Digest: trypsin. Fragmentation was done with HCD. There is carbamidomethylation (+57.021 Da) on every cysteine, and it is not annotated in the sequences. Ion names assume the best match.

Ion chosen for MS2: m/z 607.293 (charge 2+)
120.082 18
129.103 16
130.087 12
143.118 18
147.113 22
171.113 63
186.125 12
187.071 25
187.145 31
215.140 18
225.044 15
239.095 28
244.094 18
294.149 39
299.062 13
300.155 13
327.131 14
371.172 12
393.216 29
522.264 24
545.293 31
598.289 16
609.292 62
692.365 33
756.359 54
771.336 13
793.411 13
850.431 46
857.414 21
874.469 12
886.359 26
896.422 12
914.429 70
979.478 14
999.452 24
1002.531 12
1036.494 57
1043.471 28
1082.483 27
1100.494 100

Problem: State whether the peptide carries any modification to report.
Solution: Yes. Reportable: oxidation on M10.

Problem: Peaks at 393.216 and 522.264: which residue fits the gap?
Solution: The gap equals 129.048 and corresponds to glutamate (E), which has a residue mass of 129.043.

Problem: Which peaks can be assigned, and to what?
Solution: 147.113 y1 +K, 294.149 y2 +M[Oxidation], 393.216 y3 +V, 522.264 y4 +E, 609.292 y5 +S, 756.359 y6 +F, 857.414 y7 +T, 914.429 y8 +G, 1043.471 y9 +E, 1100.494 y10 +G, 171.113 b2 +IG, 300.155 b3 +E, 129.103 y1-H2O, 130.087 y1-NH3, 545.293 y5-CH4SO, 692.365 y6-CH4SO, 793.411 y7-CH4SO, 850.431 y8-CH4SO, 896.422 y8-H2O, 979.478 y9-CH4SO, 1036.494 y10-CH4SO, 1082.483 y10-H2O, 143.118 a2, 598.289 precursor-H2O²⁺, 187.071 int. GE, 244.094 int. GEG, 120.082 imm(F)

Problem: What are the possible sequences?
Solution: IGEGTFSEVM[Oxidation]K (confidence 99%)